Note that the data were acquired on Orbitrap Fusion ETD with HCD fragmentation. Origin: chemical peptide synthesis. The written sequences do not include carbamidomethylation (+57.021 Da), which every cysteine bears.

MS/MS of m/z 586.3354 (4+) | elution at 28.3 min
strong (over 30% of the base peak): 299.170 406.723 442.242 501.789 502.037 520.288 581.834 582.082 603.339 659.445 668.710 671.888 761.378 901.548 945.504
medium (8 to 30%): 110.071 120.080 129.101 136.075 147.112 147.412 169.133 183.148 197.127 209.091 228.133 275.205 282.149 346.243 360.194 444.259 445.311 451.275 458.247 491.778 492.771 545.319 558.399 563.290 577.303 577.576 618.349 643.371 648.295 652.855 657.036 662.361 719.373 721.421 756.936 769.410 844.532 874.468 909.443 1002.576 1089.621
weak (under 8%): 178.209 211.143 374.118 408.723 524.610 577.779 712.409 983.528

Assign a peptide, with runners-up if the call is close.
PIPVASHAVGQPVSTGGQTLVAKK (confident)

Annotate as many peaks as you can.
| m/z | ion |
|---|---|
| 147.112 | y1 +K |
| 275.205 | y2 +K |
| 346.243 | y3 +A |
| 445.311 | y4 +V |
| 558.399 | y5 +L |
| 659.445 | y6 +T |
| 844.532 | y8 +GQ |
| 901.548 | y9 +G |
| 451.275 | y9^2 |
| 1002.576 | y10 +T |
| 501.789 | y10^2 |
| 1089.621 | y11 +S |
| 545.319 | y11^2 |
| 643.371 | y13^2 +PV |
| 211.143 | b2 +PI |
| 129.101 | y1-H2O |
| 520.288 | b11-H2O^2 |
| 618.349 | b13-H2O^2 |
| 662.361 | b14-NH3^2 |
| 712.409 | b15-H2O^2 |
| 769.410 | b17-H2O^2 |
| 183.148 | a2 |
| 581.834 | precursor-H2O^4 |
| 582.082 | precursor-NH3^4 |
| 169.133 | internal PV-CO |
| 197.127 | internal PV |
| 228.133 | internal AVG |
| 563.290 | internal PVASHA |
| 110.071 | Imm-H |

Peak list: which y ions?
y1, y2, y3, y4, y5, y6, y8, y9, y10, y11 and y13.

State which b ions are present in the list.
b2.